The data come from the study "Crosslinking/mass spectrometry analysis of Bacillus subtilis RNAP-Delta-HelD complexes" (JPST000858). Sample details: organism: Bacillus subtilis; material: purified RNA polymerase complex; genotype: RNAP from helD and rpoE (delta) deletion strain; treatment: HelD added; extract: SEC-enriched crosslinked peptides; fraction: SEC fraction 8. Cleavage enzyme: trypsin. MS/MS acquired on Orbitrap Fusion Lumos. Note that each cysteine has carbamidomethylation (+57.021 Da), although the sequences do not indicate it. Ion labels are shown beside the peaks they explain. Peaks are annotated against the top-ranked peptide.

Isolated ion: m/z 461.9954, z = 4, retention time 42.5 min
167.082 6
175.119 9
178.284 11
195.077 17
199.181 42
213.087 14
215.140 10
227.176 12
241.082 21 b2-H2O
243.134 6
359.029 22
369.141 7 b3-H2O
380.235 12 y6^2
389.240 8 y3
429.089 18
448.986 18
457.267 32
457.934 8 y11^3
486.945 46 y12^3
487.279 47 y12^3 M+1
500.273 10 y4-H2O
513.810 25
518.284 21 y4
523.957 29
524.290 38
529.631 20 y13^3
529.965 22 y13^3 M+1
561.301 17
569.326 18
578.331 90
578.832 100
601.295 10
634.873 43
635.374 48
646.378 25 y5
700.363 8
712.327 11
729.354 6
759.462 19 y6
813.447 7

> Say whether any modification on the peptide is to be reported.
Nope.

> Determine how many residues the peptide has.
It contains 15 residues.

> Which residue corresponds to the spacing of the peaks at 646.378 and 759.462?
Here the gap is 113.084, a match for leucine or isoleucine (L/I) with its residue mass of 113.084.

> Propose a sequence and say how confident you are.
EEQSRIDEVLKELEK
Match confidence: 0.99

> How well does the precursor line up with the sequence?
Taking 461.9955 as the calculated m/z, the error equals -0.1 ppm.

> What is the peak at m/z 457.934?
m/z 457.934 is due to y11^3, that is, the last 11 residues (RIDEVLKELEK), charge 3+.

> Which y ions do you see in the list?
y3, y4, y5, y6, y11, y12 and y13.

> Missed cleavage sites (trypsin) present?
2, on the C-terminal side of R5 and K11.